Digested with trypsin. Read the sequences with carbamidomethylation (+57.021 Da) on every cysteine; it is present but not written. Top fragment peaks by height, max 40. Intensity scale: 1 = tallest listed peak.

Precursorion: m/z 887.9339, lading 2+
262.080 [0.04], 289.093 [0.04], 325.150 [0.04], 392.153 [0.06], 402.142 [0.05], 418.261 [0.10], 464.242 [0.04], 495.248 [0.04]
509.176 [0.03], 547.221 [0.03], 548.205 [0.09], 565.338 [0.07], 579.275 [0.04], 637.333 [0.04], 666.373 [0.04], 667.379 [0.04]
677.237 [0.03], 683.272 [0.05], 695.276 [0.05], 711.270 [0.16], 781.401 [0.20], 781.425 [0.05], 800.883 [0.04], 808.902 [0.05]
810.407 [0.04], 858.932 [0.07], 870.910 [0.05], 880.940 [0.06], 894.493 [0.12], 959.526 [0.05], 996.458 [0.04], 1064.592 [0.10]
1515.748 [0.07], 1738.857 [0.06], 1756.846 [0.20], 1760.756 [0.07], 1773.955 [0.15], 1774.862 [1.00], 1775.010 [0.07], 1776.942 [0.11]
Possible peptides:
#1 GTTCQYGLIDTFALSK	99%
Mods: only the fixed ones; Elemental formula: C78H123N19O26S; Monoisotopic mass: 1773.8607 Da; Mass error: -4.2 ppm; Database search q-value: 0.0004; Order not shown by the fragments: G1-T2, C4-Q5, G7-L8, A13-K16
Fragment assignments:
- b4-H2O, 402.142
- y4, 418.261
- int. CQYG, 509.176
- b5, 548.205
- y5, 565.338
- y6, 666.373
- a6, 683.272
- b6, 711.270
- y7, 781.401
- y14²⁺, 808.902
- y8, 894.493
- y10, 1064.592
- y13, 1515.748
- prec, 1774.862